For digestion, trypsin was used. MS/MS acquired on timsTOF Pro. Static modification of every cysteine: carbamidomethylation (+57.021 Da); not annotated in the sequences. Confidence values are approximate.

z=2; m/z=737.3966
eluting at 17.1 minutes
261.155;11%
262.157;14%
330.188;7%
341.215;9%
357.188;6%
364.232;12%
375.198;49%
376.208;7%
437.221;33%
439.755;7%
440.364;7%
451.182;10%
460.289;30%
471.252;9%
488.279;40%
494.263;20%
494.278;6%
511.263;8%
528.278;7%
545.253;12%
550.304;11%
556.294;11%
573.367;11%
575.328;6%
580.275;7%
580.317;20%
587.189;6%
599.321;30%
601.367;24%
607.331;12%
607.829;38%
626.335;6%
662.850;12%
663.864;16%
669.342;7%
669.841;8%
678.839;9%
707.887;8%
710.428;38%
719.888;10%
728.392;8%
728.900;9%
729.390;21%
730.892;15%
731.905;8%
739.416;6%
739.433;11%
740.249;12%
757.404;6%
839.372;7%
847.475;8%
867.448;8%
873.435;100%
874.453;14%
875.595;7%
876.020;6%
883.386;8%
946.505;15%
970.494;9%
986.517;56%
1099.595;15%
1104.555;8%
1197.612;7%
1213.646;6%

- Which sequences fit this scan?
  {"FLNLIHHAAQGPR": 0.99}

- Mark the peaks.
  873.435: y8
986.517: y9
375.198: b3
488.279: b4
437.221: y8++
599.321: y6
460.289: a4
601.367: b5
663.864: y12++
1099.595: y10
946.505: b8
364.232: int. LIH
607.331: y11++
573.367: a5
550.304: y10++
261.155: b2
728.900: p-H2O++ isotope
341.215: int. LNL
471.252: b4-NH3
728.392: p-H2O++
511.263: y5-NH3
528.278: y5
357.188: b3-H2O
1213.646: y11

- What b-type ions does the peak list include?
  b2, b3, b4, b5 and b8.